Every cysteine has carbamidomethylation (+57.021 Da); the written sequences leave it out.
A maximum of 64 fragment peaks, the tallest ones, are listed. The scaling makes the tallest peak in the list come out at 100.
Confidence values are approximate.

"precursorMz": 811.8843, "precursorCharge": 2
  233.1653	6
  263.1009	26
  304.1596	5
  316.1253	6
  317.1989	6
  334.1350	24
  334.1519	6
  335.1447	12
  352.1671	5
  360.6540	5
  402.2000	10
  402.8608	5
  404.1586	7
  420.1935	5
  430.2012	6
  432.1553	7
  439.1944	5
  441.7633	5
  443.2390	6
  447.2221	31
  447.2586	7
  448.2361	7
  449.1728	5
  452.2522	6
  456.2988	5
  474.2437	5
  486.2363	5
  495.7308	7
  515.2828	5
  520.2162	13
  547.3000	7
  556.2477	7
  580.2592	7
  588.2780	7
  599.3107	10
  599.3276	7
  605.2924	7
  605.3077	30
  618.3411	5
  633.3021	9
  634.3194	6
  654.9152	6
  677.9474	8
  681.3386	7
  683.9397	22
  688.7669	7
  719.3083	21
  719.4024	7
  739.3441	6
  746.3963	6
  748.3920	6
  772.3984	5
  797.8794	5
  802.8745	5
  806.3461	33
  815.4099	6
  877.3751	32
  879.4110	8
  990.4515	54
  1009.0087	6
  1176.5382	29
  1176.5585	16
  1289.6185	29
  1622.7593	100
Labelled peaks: 263.1009 = b2+; 304.1596 = y2+; 316.1253 = b3-H2O+; 334.1350 = b3+; 439.1944 = y7++; 447.2221 = b4+; 486.2363 = int(DALW); 495.7308 = y8++; 556.2477 = y4+; 580.2592 = y9-NH3++; 605.3077 = a5+; 633.3021 = b5+; 719.3083 = y5+; 746.3963 = b6+; 802.8745 = precursor-H2O++; 806.3461 = y6+; 877.3751 = y7+; 990.4515 = y8+; 1176.5382 = y9+; 1289.6185 = y10+; 1622.7593 = precursor+
Ranking:
  FDALWLASYHDER, 99%
Elemental formula: C75H103N19O22
Precursor error: +0.9 ppm
Intensity explained: 60%
Order taken from the database: F1-D2, H10-D11, E12-R13

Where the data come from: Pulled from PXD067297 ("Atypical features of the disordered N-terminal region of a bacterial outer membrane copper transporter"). Sample organism: Caulobacter vibrioides NA1000. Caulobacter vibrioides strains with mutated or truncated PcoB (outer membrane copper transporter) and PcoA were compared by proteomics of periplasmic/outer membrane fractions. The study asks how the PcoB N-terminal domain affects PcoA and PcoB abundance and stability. Experimental condition: strain: NA1000; medium: PYE. Protein digestion was performed with trypsin. Source instrument: timsTOF Pro.